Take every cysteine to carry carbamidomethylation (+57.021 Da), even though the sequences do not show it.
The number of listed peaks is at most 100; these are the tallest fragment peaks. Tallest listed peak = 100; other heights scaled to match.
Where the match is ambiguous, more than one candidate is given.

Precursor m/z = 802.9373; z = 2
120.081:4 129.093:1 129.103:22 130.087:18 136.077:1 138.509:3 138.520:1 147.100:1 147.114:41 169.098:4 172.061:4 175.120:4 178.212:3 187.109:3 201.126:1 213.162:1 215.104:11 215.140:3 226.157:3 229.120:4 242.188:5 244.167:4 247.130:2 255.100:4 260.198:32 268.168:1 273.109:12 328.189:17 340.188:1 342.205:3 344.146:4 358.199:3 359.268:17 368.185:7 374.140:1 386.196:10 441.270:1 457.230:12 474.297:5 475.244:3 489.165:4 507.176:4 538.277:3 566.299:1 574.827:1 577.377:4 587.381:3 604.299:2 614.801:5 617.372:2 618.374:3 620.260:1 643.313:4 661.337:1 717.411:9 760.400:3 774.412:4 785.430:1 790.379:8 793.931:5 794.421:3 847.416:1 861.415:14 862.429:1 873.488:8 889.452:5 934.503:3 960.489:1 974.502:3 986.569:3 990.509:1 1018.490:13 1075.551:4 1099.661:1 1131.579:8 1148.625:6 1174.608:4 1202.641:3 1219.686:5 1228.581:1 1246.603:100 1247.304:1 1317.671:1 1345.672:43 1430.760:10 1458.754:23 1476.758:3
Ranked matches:
1. (+42.01)-ETLAFREELDVLK: highly likely
Modifications: acetylation on the N-terminus
Calculated mass: 1603.8457 Da
Explained intensity: 79%
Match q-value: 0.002
Order not shown by the fragments: none
Interpreted peaks: 147.114 y1+, 260.198 y2+, 359.268 y3+, 474.297 y4+, 587.381 y5+, 1148.625 y9+, 574.827 y9++, 1219.686 y10+, 717.411 y12++, 172.061 b1+, 273.109 b2+, 386.196 b3+, 457.230 b4+, 604.299 b5+, 760.400 b6+, 889.452 b7+, 1018.490 b8+, 1131.579 b9+, 566.299 b9++, 1246.603 b10+, 1345.672 b11+, 1458.754 b12+, 129.103 y1-H2O+, 130.087 y1-NH3+, 242.188 y2-H2O+, 1202.641 y10-NH3+, 255.100 b2-H2O+, 368.185 b3-H2O+, 1228.581 b10-H2O+, 614.801 b10-H2O++, 358.199 a3+, 990.509 a8+, 1317.671 a11+, 1430.760 a12+, 793.931 precursor-H2O++, 794.421 precursor-NH3++, 187.109 internal DV-CO, 201.126 internal LD-CO, 213.162 internal VL, 215.104 internal DV, 215.140 internal TL, 229.120 internal LD, 328.189 internal LDV, 441.270 internal LDVL, 120.081 Imm-F

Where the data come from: Experimental condition: run type: standard; material: synthetic tryptic peptide pool. Measured on Orbitrap Fusion ETD (HCD). Material: synthetic peptides.